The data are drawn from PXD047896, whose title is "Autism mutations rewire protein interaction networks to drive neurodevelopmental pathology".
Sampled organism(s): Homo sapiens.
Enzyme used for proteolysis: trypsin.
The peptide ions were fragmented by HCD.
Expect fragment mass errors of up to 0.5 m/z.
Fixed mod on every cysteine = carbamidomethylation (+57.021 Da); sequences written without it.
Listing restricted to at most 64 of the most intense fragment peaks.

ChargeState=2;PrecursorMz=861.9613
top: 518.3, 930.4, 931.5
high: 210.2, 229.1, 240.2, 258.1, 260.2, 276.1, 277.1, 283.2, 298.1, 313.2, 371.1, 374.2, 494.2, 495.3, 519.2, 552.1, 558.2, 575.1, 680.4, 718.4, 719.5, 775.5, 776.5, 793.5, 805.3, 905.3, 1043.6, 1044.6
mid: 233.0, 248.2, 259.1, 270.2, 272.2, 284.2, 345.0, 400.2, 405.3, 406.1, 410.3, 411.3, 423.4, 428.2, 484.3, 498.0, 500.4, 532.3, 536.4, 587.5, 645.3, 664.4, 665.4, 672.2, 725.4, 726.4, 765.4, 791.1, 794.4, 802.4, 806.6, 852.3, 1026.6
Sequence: KFFEKLPDGTWNLK [almost certain]
Modified residues: none
Formula: C83H123N19O21
Mass error: -3.5 ppm
Share of listed intensity explained: 33%
Protein match: Dual specificity tyrosine-phosphorylation-regulated kinase 1A (DYRK1A, Q13627)
Position in protein: 393-406
Protein's organism: Homo sapiens
Neutral mass: 1721.908 Da
Order not fixed by the main ion series: K1-F2, F3-E4, P7-D8, G9-W11, L13-K14
Interpreted peaks:
a2 248.2
b2-H2O 258.1
y2 260.2
b2 276.1
y3 374.2
b3-H2O 405.3
b4 552.1
b5 680.4
y6 718.4
a6 765.4
b6-H2O 775.5
b6-NH3 776.5
b6 793.5
y8 930.4
y9 1043.6
b9-H2O 1044.6